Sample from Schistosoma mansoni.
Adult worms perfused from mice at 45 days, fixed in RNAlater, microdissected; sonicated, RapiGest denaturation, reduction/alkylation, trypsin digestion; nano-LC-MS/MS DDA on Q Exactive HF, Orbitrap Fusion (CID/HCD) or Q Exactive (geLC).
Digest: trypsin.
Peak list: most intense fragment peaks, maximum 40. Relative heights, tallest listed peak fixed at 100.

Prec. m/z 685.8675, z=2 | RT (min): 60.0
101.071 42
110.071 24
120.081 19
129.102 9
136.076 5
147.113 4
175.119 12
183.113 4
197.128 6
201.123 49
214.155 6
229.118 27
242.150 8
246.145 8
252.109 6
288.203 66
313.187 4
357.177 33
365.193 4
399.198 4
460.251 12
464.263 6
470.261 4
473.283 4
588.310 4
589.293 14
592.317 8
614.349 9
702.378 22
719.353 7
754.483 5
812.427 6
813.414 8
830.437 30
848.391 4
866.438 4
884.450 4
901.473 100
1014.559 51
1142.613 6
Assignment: DLQIAQLEGDIR, 0.99
Mods: none | Calculated mass: 1369.7201 Da | Error: +0.2 ppm | Matched intensity: 78% | Bond coverage: 9 of 11 | Protein's organism: Schistosoma mansoni
Identified fragments:
101.07: immonium Q
175.12: y1+
201.12: a2+
214.16: internal-LQ-CO
229.12: b2+
242.15: internal-LQ
288.20: y2+
313.19: internal-QIA
357.18: b3+
460.25: y4+
470.26: b4+
589.29: y5+
702.38: y6+
812.43: y7-H2O+
813.41: y7-NH3+
830.44: y7+
884.45: y8-NH3+
901.47: y8+
1014.56: y9+
1142.61: y10+
Probable co-eluting peptide: HNLVQISPEVGEHFDPNIHEAVFQAPLEAGK, charge 5, m/z 685.35; its peaks: y1+ 147.11, b2+ 252.11, b3+ 365.19, b4+ 464.26, b5+ 592.32, y6+ 614.35